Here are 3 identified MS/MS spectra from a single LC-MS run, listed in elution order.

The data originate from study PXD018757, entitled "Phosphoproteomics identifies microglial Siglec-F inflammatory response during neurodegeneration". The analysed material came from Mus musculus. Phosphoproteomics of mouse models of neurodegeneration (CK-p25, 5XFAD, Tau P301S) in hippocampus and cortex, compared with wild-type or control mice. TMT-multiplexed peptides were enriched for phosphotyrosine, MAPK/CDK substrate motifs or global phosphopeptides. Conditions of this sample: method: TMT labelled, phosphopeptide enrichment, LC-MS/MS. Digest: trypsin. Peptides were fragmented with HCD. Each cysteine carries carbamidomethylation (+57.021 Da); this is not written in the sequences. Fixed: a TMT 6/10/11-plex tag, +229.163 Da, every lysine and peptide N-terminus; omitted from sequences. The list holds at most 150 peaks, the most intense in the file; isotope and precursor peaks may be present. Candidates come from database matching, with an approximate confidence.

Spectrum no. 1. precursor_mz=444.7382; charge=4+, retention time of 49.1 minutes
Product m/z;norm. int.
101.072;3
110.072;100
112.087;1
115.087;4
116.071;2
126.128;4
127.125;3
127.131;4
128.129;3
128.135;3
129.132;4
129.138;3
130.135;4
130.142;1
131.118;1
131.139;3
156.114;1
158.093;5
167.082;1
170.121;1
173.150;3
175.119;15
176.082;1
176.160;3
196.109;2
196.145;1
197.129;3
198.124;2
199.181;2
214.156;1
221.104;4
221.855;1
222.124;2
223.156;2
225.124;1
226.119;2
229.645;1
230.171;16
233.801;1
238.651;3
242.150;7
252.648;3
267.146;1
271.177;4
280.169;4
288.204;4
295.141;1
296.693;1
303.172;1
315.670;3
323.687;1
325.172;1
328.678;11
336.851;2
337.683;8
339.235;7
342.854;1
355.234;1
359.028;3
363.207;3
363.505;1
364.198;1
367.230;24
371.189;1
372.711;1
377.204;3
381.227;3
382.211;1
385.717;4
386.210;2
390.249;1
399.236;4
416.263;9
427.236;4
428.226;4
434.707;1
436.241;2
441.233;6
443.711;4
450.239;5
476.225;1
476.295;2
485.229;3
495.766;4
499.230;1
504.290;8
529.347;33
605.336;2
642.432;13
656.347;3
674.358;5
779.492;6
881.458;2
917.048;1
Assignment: HHTS(+79.97)PQHILQIR
Conf.: firm, 99%
Formula: C72[13C]4H124N24[15N]O22P; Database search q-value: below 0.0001; Measured neutral mass: 1774.924 Da
Matched peaks: imm. H = 110.072 | y4 = 529.347 | b1 = 367.230 | tag ion = 230.171 | y1 = 175.119 | y5 = 642.432 | y3 = 416.263 | b4-H3PO4^2+ = 337.683 | b2 = 504.290 | a1 = 339.235 | int. LQ = 242.150 | y6 = 779.492 | y1-NH3 = 158.093 | b4-H3PO4 = 674.358 | b6-H3PO4^2+ = 450.239 | y2-NH3 = 271.177 | reporter = 130.135 | y2 = 288.204 | reporter = 129.132 | reporter = 126.128 | reporter = 127.131 | y3-NH3 = 399.236 | reporter = 127.125 | imm. Q = 101.072 | b2^2+ = 252.648 | reporter = 131.139 | reporter = 128.135 | reporter = 129.138 | reporter = 128.129 | b3 = 605.336 | int. PQ = 226.119 | b5-H3PO4^2+ = 386.210 | a2 = 476.295 | int. PQ-CO = 198.124 | int. LQ-CO = 214.156 | y6^2+ = 390.249 | reporter = 130.142 | b6^2+ = 499.230 | int. ILQ = 355.234 | b3^2+ = 303.172 | imm. R-NH3 = 112.087

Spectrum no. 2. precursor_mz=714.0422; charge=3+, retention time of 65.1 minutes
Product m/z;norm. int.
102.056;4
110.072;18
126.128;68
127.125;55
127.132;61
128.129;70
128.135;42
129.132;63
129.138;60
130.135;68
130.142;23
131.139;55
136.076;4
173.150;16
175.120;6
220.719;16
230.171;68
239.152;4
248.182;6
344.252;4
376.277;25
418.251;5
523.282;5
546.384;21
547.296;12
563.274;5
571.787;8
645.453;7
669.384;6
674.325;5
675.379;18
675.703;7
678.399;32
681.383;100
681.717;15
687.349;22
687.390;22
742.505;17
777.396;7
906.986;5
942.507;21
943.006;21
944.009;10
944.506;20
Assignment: STEAS(+79.97)PSRDASPVGLK
Conf.: firm, 98%
Formula: C82[13C]8H153N22[15N]2O33P; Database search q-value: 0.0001; Measured neutral mass: 2139.105 Da
Matched peaks: prec-H3PO4^3+ = 681.383 | reporter = 128.129 | reporter = 126.128 | tag ion = 230.171 | reporter = 130.135 | reporter = 129.132 | reporter = 127.132 | reporter = 129.138 | reporter = 127.125 | reporter = 131.139 | reporter = 128.135 | y11^2+ = 678.399 | y1 = 376.277 | reporter = 130.142 | b5-H3PO4 = 687.349 | y3 = 546.384 | y5 = 742.505 | prec-H3PO4^3+ 13C = 681.717 | b3 = 547.296 | b9-H3PO4^2+ = 571.787 | b14-H3PO4^2+ = 777.396 | y4 = 645.453 | b2 = 418.251 | imm. E = 102.056

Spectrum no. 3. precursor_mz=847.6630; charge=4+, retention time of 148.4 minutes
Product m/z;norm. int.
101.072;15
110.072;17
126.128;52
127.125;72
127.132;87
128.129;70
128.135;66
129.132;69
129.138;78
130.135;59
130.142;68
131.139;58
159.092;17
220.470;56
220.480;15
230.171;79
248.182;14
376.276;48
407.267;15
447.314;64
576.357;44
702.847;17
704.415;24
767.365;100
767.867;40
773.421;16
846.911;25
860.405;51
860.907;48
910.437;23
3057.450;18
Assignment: SSQSERELEEEWVIVS(+79.97)DEEIQEAK
Conf.: good, 90%
Formula: C136[13C]8H230N33[15N]2O56P; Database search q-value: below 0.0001; Measured neutral mass: 3386.623 Da
Matched peaks: b11^2+ = 767.365 | reporter = 127.132 | tag ion = 230.171 | reporter = 129.138 | reporter = 127.125 | reporter = 128.129 | reporter = 129.132 | reporter = 130.142 | reporter = 128.135 | y2 = 447.314 | reporter = 130.135 | reporter = 131.139 | reporter = 126.128 | b12^2+ = 860.405 | y1 = 376.276 | b12^2+ 13C = 860.907 | y3 = 576.357 | b11^2+ 13C = 767.867 | y4 = 704.415 | b10^2+ = 702.847 | imm. W = 159.092 | imm. Q = 101.072